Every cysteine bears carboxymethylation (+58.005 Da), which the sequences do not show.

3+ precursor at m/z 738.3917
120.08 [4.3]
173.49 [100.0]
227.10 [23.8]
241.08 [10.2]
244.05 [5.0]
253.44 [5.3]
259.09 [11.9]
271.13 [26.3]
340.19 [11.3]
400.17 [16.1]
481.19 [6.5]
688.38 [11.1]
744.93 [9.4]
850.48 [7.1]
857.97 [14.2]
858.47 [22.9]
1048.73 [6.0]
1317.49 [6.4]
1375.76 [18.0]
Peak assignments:
y(12)^2: 688.38
y(13)^2 +L: 744.93
y(15)^2 +PE: 857.97
b(2) +[+27.9949]-IE: 271.13
b(3) +E: 400.17
b(12): 1375.76
b(15)-18^2: 850.48
internal-PEL: 340.19
y(15)^2 isotope: 858.47
Peptide call: [+27.9949]-IEEVPELPLVVEDKVEGYK (very weak)
Neutral mass: 2212.153 Da

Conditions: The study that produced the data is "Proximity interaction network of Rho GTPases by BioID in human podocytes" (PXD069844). Organism of origin: Homo sapiens. Doxycycline-induced BirA-Rho GTPase, 50 uM biotin 16 h, RIPA lysis, streptavidin pulldown, gel stacking band, trypsin digestion, nanoLC 3 h gradient, Orbitrap Fusion HCD, Mascot search. Sample conditions: material: immortalized podocytes, streptavidin pulldown. Proteins were proteolysed with trypsin. Instrument of acquisition: Orbitrap Fusion.